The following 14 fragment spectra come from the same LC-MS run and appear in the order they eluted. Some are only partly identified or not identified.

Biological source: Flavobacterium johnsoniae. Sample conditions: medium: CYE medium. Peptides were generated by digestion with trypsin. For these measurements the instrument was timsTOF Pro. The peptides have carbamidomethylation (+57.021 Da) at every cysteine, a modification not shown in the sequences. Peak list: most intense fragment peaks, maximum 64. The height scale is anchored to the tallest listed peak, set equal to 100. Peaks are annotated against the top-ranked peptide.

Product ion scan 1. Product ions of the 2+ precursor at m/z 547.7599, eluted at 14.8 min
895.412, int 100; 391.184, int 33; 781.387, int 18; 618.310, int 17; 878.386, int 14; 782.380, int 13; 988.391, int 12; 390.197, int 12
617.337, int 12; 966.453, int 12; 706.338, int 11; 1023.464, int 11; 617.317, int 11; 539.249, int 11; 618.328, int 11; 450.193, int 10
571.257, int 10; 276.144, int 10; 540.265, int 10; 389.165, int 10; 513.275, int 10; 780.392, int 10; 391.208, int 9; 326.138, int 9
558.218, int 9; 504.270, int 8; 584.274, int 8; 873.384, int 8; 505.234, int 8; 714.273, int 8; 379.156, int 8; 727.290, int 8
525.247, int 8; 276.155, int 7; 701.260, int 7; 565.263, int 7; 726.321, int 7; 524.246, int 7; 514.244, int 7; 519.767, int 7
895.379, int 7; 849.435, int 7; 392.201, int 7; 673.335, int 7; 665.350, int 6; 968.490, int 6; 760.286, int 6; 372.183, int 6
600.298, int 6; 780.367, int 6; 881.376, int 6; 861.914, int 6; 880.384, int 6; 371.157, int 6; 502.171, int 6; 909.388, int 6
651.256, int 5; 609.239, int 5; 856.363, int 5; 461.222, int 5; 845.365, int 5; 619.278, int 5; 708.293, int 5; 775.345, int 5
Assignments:
276.16,y2
391.18,y3
504.27,y4
618.31,y5
781.39,y6
895.41,y7
966.45,y8
1023.46,y9
600.30,y5-H2O
878.39,y7-NH3
539.25,precursor-NH3²⁺
Proposed sequence: AGANYNIN(deam)EK
Match confidence: 85%
Other candidates: AGANYN(deam)INEK - 10%
Same sequence; the site is what is uncertain.
Calculated monoisotopic mass: 1093.5040 Da
Share of listed intensity explained: 37%
From protein: TonB-dependent Receptor Plug Domain (SAMN05444388_10978, A0A1M5S0F2)

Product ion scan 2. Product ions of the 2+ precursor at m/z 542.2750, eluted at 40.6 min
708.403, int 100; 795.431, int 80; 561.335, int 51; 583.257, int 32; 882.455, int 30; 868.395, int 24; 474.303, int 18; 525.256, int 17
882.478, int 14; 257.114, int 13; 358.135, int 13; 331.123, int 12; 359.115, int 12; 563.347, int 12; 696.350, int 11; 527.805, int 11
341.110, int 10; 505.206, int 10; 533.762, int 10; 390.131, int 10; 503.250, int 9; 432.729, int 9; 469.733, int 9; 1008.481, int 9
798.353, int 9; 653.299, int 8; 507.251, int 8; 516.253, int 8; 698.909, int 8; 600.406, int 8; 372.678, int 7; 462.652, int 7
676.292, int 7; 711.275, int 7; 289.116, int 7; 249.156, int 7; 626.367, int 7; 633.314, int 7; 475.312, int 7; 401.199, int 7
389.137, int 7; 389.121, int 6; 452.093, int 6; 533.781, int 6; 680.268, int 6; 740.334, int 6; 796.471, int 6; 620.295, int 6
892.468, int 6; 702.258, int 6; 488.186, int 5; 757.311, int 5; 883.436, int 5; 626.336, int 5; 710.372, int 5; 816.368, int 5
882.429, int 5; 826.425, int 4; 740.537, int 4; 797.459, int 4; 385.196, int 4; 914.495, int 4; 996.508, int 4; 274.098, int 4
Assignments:
474.30,y4
561.34,y5
708.40,y6
795.43,y7
996.51,y9
289.12,b3
432.73,y8-H2O²⁺
358.14,b4-H2O
359.12,b4-NH3
505.21,b5-H2O
533.76,precursor-NH3²⁺
Proposed sequence: SNSSFSSVLR
Match confidence: 99%
Other candidates: -
Calculated monoisotopic mass: 1082.5356 Da
Share of listed intensity explained: 41%

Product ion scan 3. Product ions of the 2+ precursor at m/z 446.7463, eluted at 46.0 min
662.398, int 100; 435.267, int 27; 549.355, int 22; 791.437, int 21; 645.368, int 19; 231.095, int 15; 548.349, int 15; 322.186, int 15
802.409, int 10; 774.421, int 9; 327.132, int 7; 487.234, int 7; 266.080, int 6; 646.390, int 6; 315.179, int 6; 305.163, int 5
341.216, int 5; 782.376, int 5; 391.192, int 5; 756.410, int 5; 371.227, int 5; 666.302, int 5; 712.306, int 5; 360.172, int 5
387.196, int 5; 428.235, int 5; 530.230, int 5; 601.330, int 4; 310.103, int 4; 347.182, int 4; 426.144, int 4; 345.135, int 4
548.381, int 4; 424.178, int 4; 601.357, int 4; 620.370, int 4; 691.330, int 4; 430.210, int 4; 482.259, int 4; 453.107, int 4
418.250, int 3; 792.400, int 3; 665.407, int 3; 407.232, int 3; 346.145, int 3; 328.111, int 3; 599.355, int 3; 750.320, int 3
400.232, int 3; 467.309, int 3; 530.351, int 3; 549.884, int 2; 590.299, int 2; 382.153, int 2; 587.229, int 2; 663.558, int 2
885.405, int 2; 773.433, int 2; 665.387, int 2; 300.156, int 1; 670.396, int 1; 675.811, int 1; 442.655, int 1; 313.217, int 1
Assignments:
322.19,y2
435.27,y3
548.35,y4
662.40,y5
791.44,y6
231.10,b2
345.14,b3
305.16,y2-NH3
418.25,y3-NH3
645.37,y5-NH3
773.43,y6-H2O
774.42,y6-NH3
327.13,b3-H2O
328.11,b3-NH3
341.22,internal NLI
Proposed sequence: TENLIFR
Match confidence: 99%
Other candidates: -
Calculated monoisotopic mass: 891.4814 Da
Share of listed intensity explained: 55%
From protein: Cell wall anchor protein (SAMN05444388_104288, A0A1M5MSK1)

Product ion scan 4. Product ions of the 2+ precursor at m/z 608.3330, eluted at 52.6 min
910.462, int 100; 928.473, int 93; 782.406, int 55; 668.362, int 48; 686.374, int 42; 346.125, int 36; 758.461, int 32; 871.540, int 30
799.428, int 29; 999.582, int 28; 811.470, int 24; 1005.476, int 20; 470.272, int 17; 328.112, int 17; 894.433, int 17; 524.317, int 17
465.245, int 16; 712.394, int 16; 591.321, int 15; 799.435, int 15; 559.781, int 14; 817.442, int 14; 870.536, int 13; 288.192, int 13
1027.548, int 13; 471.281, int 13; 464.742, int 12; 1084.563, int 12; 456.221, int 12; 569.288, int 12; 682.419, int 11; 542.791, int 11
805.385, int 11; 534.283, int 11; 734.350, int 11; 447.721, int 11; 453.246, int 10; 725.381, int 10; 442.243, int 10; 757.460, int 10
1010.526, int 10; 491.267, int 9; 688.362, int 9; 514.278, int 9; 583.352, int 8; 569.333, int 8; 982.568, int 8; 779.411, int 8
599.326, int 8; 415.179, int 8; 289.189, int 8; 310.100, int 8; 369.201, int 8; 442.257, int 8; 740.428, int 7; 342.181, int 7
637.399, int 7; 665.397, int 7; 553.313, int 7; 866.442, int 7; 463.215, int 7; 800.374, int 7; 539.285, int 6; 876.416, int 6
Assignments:
288.19,y3
757.46,y7
870.54,y8
999.58,y9
346.13,b3
686.37,b6
928.47,b8
464.74,b8²⁺
1027.55,b9
514.28,b9²⁺
1084.56,b10
542.79,b10²⁺
740.43,y7-NH3
982.57,y9-NH3
328.11,b3-H2O
569.29,b5-H2O
668.36,b6-H2O
782.41,b7-H2O
910.46,b8-H2O
456.22,b8-NH3²⁺
1010.53,b9-NH3
534.28,b10-NH3²⁺
599.33,precursor-H2O²⁺
342.18,internal VNQ
470.27,internal KVNQ
Proposed sequence: ESELKVNQVGL
Match confidence: 99%
Other candidates: -
Calculated monoisotopic mass: 1214.6507 Da
Share of listed intensity explained: 56%
From protein: Outer membrane protein beta-barrel domain-containing protein (SAMN05444388_104137, A0A1M5MDL2)

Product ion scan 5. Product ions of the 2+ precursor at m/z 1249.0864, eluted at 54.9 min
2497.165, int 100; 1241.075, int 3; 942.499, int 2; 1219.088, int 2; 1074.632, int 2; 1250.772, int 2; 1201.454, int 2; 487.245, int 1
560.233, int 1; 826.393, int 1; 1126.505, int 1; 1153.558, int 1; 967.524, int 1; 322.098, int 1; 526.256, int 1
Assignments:
1153.56,y10
487.25,b5
942.50,b9
1126.51,y21-H2O²⁺
826.39,b8-NH3
2497.17,precursor
Proposed sequence: LNGTTNEIVGTDEITYTN(deam)NSPDK
Match confidence: 15%
Other candidates: LNGTTNEIVGTDEITYTNN(deam)SPDK - 15%; LNGTTNEIVGTDEITYTNNSPDK with an M+1 precursor - 10%; LN(deam)GTTNEIVGTDEITYTNNSPDK - 5%; none of these - 55%

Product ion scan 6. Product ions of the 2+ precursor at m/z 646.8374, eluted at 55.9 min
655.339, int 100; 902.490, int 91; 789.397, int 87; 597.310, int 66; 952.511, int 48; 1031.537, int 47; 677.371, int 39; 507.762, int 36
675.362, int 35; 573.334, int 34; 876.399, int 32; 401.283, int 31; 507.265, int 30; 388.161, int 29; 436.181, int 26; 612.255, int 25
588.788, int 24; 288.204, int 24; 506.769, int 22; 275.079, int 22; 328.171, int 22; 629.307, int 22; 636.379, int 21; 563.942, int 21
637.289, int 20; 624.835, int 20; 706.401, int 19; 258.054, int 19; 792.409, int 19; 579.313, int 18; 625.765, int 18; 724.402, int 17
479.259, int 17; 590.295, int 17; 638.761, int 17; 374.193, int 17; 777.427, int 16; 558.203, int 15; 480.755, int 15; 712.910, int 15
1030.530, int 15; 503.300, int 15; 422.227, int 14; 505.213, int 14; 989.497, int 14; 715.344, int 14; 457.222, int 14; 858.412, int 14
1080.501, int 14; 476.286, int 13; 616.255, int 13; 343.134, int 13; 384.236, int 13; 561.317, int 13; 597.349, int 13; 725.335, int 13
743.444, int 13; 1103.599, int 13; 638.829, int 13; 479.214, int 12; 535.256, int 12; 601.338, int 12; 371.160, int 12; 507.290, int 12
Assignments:
288.20,y2
401.28,y3
561.32,y4
675.36,y5
789.40,y6
902.49,y7
1030.53,y8
597.31,y9²⁺
507.27,y8-NH3²⁺
588.79,y9-NH3²⁺
715.34,b6-NH3
507.76,y8-NH3²⁺ iso1
Proposed sequence: VYQLNNCLLR
Match confidence: 90%
Other candidates: -
Calculated monoisotopic mass: 1291.6707 Da
Share of listed intensity explained: 30%
From protein: Lipoprotein (SAMN05444388_102252, A0A1M5IVJ0)

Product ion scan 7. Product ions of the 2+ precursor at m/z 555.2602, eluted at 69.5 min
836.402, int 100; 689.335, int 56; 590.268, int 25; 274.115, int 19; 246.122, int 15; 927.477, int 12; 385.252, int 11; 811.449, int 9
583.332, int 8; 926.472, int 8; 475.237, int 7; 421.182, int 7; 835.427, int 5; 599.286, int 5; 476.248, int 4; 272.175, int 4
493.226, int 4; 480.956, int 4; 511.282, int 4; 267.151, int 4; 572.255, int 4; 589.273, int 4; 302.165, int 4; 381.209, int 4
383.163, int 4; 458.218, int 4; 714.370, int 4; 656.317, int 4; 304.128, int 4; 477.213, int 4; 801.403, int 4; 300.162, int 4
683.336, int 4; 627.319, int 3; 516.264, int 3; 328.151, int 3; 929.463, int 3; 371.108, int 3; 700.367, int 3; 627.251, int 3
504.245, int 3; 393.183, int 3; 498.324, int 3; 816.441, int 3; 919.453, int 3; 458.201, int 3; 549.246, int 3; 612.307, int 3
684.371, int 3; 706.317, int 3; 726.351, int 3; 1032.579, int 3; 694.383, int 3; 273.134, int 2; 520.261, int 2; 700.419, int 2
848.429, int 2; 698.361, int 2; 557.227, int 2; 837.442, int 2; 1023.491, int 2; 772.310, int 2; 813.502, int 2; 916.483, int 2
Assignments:
475.24,y3
590.27,y4
689.34,y5
836.40,y6
274.12,b2
421.18,b3
520.26,b4
458.22,y3-NH3
572.26,y4-H2O
246.12,a2
Proposed sequence: SWFVN(deam)NWR
Match confidence: 95%
Other candidates: -
Calculated monoisotopic mass: 1108.5090 Da
Share of listed intensity explained: 54%

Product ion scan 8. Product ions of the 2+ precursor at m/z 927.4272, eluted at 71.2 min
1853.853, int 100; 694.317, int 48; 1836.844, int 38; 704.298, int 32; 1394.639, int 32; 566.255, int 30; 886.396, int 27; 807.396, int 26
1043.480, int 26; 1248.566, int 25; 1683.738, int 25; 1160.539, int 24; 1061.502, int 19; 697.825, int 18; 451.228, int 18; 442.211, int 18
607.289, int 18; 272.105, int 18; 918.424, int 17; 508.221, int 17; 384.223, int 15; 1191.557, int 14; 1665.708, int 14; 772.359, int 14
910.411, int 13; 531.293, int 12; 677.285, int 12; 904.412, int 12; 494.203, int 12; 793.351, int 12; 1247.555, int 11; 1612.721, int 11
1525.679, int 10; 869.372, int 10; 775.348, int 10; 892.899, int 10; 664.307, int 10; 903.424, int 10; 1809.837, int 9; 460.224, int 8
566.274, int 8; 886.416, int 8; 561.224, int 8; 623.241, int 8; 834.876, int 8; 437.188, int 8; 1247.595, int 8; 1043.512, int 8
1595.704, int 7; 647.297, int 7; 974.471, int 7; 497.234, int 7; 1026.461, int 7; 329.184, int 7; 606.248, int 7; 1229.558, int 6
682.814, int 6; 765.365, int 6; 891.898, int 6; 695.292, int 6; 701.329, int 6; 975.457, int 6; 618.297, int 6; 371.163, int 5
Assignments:
451.23,y3
566.26,y4
694.32,y5
807.40,y6
1061.50,y9
1247.56,y11
1394.64,y12
697.83,y12²⁺
1525.68,y13
1612.72,y14
1683.74,y15
891.90,y16²⁺
329.18,b4
460.22,b5
607.29,b6
664.31,b7
793.35,b8
1160.54,b12
677.29,y5-NH3
903.42,y7-H2O
904.41,y7-NH3
974.47,y8-H2O
975.46,y8-NH3
1043.48,y9-H2O
1229.56,y11-H2O
1595.70,y14-NH3
1665.71,y15-H2O
442.21,b5-H2O
775.35,b8-H2O
918.42,precursor-H2O²⁺
1853.85,precursor
437.19,internal ASMF
Proposed sequence: AVASMFGES(-h2o)ANLQDFER
Match confidence: 60%
Other candidates: none of these - 40%

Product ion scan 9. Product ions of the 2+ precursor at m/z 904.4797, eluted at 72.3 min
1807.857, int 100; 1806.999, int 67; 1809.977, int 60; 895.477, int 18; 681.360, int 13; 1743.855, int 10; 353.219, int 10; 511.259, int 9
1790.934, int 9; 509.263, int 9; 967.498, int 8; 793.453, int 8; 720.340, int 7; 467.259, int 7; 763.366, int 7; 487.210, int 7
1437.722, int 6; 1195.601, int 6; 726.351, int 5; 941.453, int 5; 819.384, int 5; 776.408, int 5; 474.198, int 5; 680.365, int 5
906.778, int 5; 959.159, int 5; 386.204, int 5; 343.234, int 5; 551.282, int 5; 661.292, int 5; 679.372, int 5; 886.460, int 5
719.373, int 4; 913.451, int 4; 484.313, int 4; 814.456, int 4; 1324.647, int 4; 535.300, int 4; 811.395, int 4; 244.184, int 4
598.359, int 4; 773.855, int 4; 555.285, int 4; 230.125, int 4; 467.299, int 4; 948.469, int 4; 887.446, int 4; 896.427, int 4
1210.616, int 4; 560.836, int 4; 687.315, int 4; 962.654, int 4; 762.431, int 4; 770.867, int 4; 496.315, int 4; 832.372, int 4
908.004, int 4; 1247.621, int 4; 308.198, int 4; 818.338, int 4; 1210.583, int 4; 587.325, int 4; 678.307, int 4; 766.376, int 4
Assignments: no assignments
Proposed sequence: unknown

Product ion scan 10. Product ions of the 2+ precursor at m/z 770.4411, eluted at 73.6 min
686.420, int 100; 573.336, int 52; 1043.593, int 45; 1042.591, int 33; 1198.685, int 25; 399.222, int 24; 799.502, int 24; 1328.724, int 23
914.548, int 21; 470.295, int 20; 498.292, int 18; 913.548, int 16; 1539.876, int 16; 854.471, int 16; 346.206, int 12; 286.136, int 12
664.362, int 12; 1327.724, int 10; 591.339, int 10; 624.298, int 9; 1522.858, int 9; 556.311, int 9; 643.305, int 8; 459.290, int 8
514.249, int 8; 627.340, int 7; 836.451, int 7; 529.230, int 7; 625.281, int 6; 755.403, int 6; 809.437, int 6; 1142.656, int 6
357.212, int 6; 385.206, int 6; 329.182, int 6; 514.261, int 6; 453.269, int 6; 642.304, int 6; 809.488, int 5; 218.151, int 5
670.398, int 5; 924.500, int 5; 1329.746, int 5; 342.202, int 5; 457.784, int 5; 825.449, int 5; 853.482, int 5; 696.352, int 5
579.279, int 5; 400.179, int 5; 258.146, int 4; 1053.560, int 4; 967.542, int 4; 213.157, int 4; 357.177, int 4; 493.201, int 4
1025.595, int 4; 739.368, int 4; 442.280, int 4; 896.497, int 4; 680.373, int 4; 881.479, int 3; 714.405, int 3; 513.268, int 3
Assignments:
218.15,y2
346.21,y3
459.29,y4
573.34,y5
686.42,y6
799.50,y7
913.55,y8
1042.59,y9
1198.69,y11
1327.72,y12
664.36,y12²⁺
213.16,b2
342.20,b3
399.22,b4
498.29,b5
627.34,b6
854.47,b8
967.54,b9
329.18,y3-NH3
556.31,y5-NH3
591.34,y11-NH3²⁺
836.45,b8-H2O
470.30,a5
1539.88,precursor
357.18,internal ENI
385.21,internal VEGV
Proposed sequence: LVEGVENILNLQAK
Match confidence: 99%
Other candidates: -
Calculated monoisotopic mass: 1538.8668 Da
Share of listed intensity explained: 62%
From protein: Ferritin (SAMN05444388_109126, A0A1M5S586)

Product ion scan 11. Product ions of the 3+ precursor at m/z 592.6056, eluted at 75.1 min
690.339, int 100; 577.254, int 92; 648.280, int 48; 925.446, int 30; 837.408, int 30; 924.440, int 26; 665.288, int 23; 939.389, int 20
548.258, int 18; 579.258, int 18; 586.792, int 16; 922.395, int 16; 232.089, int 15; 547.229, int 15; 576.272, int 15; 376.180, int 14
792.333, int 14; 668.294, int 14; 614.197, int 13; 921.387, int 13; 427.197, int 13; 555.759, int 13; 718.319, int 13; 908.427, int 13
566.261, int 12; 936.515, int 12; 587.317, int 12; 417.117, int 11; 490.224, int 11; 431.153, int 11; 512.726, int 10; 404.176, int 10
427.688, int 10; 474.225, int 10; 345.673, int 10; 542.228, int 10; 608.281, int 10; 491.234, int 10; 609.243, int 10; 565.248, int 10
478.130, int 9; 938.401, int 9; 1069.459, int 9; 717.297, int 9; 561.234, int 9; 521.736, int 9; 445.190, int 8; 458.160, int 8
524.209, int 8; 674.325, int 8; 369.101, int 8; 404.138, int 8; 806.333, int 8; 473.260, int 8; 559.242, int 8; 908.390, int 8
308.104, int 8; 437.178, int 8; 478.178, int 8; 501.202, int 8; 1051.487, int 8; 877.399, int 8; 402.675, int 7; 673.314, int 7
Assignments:
376.18,y3
490.22,y4
577.25,y5
690.34,y6
345.67,y6²⁺
837.41,y7
924.44,y8
555.76,y9²⁺
308.10,b2
565.25,b5
939.39,b8
559.24,y5-H2O
673.31,y6-NH3
547.23,b5-H2O
648.28,b6-H2O
921.39,b8-H2O
431.15,internal SNNN(deam)
922.40,b8-H2O iso1
925.45,y8 iso1
Proposed sequence: CFIGSTWSFISNNN(deam)K
Match confidence: 60%
Other candidates: CFIGSTWSFISNN(deam)NK - 35%; CFIGSTWSFISN(deam)NNK - 5%
Same sequence; the site is what is uncertain.
From protein: Lipocalin-like domain-containing protein (SAMN05444388_103242, A0A1M5KWN4)

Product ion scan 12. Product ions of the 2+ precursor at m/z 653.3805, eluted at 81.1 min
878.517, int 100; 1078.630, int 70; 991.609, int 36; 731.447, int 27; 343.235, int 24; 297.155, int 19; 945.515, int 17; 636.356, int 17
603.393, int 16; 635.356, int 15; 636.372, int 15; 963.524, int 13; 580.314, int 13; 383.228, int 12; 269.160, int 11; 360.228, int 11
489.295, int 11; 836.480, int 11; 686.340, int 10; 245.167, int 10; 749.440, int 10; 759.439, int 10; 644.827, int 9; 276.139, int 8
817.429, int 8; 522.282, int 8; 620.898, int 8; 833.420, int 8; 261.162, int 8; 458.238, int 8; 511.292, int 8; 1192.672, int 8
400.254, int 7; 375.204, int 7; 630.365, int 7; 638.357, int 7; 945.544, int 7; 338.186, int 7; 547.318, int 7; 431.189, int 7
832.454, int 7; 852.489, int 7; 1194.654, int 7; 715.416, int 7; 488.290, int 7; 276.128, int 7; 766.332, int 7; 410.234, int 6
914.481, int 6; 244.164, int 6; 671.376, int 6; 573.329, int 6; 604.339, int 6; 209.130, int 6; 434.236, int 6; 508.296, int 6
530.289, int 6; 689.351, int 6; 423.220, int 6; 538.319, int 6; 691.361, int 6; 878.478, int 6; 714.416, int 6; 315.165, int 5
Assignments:
244.16,y2
343.24,y3
603.39,y5
731.45,y6
878.52,y7
991.61,y8
1078.63,y9
1192.67,y10
315.17,b3
963.52,b8
714.42,y6-NH3
297.16,b3-H2O
410.23,b4-H2O
686.34,b6-NH3
833.42,b7-NH3
945.52,b8-H2O
261.16,internal IF
360.23,internal FLV
488.29,internal QFLV
Proposed sequence: INSIFQFLVPK
Match confidence: 99%
Other candidates: -
Calculated monoisotopic mass: 1304.7493 Da
Share of listed intensity explained: 52%

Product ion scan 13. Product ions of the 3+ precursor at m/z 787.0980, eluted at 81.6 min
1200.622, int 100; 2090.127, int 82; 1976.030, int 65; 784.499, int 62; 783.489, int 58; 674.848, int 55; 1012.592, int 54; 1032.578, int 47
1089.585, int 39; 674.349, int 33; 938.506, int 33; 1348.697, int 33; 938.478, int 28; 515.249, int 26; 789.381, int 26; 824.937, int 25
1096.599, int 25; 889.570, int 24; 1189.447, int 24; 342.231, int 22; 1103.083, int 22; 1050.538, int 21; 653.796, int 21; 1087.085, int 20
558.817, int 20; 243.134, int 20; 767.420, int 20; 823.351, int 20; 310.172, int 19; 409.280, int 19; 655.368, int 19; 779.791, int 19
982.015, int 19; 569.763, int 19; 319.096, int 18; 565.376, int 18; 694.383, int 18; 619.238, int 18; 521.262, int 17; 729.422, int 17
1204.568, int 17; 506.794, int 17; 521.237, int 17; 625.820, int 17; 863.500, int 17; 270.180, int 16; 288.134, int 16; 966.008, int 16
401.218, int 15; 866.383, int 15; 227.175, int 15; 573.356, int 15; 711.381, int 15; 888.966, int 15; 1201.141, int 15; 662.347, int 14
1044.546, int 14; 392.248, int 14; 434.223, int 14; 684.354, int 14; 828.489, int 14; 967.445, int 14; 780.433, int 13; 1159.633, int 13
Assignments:
573.36,y5
783.49,y7
392.25,y7²⁺
888.97,y15²⁺
938.48,y16²⁺
2090.13,y18
270.18,b3
1348.70,b12
674.85,b12²⁺
565.38,b6-H2O
1200.62,b11-NH3
Proposed sequence: GVIITVEN(deam)FDKMPMPIVLDVK
Match confidence: 15%
Other candidates: GVIITVENFDKMPMPIVLDVK with an M+1 precursor - 10%; none of these - 75%
Either deamidation, or the instrument picked a heavier isotope.

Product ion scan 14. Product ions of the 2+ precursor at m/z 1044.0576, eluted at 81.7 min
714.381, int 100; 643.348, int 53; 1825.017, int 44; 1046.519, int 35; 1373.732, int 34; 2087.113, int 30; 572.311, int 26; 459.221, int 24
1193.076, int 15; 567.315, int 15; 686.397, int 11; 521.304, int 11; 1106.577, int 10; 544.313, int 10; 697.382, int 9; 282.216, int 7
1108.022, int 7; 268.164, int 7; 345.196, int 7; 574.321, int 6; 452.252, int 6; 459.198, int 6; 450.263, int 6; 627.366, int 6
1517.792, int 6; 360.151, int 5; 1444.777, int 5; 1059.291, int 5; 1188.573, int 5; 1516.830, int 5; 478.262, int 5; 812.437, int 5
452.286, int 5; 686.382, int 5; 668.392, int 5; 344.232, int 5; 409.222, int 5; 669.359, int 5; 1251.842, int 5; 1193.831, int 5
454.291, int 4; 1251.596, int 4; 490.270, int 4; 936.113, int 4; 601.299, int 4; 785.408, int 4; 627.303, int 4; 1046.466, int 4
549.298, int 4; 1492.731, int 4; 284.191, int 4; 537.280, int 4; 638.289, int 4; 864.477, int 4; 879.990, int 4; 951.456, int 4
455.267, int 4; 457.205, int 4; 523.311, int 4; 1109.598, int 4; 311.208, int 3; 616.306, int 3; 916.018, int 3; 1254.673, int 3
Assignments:
686.40,y6
1106.58,y10
1373.73,y13
1444.78,y14
864.48,y17²⁺
1825.02,y18
360.15,b3
459.22,b4
572.31,b5
643.35,b6
714.38,b7
668.39,y6-H2O
544.31,a5
2087.11,precursor
268.16,internal PAV
452.29,internal PVLAA
Proposed sequence: DFPVLAAPAVTFGDITEVPK
Match confidence: 75%
Other candidates: none of these - 25%